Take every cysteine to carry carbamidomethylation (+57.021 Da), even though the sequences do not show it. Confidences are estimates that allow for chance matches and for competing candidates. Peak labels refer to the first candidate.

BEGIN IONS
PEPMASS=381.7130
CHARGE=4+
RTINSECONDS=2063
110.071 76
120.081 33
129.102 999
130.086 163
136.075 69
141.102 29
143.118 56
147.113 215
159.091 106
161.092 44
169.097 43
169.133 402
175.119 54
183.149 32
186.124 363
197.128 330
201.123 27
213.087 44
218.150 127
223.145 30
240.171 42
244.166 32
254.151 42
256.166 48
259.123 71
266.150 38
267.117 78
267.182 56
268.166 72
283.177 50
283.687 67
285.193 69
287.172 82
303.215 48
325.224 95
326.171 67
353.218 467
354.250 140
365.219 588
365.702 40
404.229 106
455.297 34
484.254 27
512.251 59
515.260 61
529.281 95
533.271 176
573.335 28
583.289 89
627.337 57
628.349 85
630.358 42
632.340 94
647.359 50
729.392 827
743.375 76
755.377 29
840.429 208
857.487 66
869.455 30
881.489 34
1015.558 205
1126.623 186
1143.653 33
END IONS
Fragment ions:
y1-H2O	129.102
y1-NH3	130.086
y1	147.113
y2	244.166
y6 2+	287.172
y3-H2O	354.250
b11 2+	533.271
y6	573.335
y7	630.358
Peptide call: LNDLRPNAGGGSKPK
Est. probability: 0.90
Share of listed intensity explained: 23%; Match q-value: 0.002; Observed mass: 1522.823 Da

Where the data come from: Proteolysis was carried out with trypsin. Source instrument: Orbitrap Exploris 480.